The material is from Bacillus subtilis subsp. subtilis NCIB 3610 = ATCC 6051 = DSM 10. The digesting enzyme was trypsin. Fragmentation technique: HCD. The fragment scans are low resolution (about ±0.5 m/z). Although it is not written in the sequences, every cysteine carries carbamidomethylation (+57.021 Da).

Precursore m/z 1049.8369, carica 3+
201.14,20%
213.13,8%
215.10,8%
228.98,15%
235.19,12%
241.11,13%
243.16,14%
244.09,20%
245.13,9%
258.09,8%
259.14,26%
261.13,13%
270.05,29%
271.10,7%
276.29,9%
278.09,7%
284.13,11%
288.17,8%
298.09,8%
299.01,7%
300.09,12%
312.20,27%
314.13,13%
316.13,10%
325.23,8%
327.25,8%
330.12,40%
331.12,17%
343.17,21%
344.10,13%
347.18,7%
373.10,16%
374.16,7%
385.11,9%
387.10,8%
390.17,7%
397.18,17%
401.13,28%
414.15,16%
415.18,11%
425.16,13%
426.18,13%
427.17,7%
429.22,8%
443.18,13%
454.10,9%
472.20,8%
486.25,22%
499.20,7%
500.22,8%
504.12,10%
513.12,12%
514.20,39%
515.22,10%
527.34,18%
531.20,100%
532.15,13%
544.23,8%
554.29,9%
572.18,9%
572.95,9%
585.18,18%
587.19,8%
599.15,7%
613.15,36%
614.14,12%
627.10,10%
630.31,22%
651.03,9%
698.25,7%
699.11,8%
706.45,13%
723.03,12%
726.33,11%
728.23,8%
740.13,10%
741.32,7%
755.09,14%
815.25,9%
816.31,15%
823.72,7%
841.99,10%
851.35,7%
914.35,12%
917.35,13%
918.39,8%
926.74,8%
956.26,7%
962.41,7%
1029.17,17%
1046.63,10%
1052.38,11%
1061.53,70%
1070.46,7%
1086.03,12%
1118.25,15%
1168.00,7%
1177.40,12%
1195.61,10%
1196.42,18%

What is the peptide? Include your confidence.
EEALEWGVLPGDMIVPHFEFTVM[Oxidation]NNEK [high, 98%]

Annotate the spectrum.
b2-H2O 241.11
y2-H2O 258.09
b2 259.14
y2 276.29
b3-H2O 312.20
b3 330.12
y3 390.17
b4-H2O 425.16
b4 443.18
y4-H2O 486.25
y4 504.12
b9^2 514.20
b5-H2O 554.29
b5 572.18
y12^2 755.09
b7 815.25
y7 851.35
b8 914.35
y15^2 926.74
y21^2 1195.61

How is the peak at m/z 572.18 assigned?
Ion: b5. m/z: 572.18. Corresponds to the first 5 residues (EEALE), charge 1+.